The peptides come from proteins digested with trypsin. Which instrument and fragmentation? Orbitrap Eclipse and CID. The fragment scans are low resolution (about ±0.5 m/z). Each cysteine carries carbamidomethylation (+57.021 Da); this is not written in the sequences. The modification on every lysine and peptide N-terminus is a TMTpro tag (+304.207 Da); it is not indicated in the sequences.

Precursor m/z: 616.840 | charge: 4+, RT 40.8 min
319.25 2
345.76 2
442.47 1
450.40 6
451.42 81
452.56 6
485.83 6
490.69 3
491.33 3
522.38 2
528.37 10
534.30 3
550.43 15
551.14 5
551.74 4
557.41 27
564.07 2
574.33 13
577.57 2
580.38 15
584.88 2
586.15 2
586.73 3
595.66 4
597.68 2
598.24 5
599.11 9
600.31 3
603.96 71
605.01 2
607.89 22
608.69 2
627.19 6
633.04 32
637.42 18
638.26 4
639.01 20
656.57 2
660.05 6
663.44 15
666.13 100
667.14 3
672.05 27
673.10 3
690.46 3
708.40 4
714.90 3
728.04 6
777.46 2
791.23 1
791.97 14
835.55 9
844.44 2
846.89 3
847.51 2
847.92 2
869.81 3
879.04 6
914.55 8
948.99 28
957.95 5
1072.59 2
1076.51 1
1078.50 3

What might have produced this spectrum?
{"NEKSEEEQSSASVK": "99%"}

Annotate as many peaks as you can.
y1 = 451.42 | y1 isotope = 452.56 | y2 = 550.43 | b5^2 = 599.11 | y3 = 637.42 | y3 isotope = 638.26 | b6^2 = 663.44 | y4 = 708.40 | b7^2 = 728.04 | b8^2 = 791.97 | b9^2 = 835.55 | b10^2 = 879.04 | b11^2 = 914.55 | b12-18^2 = 948.99 | b12^2 = 957.95

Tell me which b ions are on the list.
b5, b6, b7, b8, b9, b10, b11 and b12.

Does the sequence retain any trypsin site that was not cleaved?
Cleavage did not occur after K3; the total is 1.

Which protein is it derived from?
Heterogeneous nuclear ribonucleoproteins C1/C2 (Hnrnpc, Q9Z204), residues 238 to 251.

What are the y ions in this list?
y1, y2, y3 and y4.